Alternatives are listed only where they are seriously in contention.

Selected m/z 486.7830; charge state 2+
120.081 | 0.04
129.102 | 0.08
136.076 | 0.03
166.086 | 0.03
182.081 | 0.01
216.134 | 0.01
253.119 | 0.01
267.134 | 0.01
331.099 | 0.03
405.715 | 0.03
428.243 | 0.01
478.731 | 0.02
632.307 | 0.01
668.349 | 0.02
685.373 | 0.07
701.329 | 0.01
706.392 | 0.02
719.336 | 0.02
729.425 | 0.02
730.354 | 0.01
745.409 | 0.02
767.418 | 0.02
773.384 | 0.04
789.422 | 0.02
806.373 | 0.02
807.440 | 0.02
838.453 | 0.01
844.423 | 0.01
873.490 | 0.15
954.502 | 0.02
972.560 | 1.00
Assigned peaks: 729.425 (y(7)), 685.373 (b(6)), 428.243 (b(8)²⁺), 668.349 (b(6)-NH3), 767.418 (b(7)-NH3), 838.453 (b(8)-NH3), 972.560 (precursor)
Peptide: SRVARDVAV
Probability correct: 90%
Other candidates: none
Formula: C40H73N15O13 | Error: +0.2 ppm | Share of listed intensity explained: 64% | Bonds covered: 3 of 8 | Protein match: V-type proton ATPase subunit S1 (ATP6AP1, Q15904) | Residues the ladder does not order: S1-R2, V3-D6, V7-A8
Probable second peptide in the scan: KAYGASKTF, charge 2, m/z 486.76; its peaks: 166.086 (y(1)), 267.134 (y(2)), 706.392 (b(7)), 773.384 (y(7)), 807.440 (b(8)), 844.423 (y(8))

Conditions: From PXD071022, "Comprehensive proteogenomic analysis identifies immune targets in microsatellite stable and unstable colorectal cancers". Biological source: Homo sapiens. Recorded for this sample: material: primary tumor tissue (colon); clinical group: colorectal adenocarcinoma; extract: HLA class I peptides (W6/32 immunoprecipitation). Keep in mind that nobody digested this sample with a protease before measuring it. Acquisition was done on Orbitrap Ascend.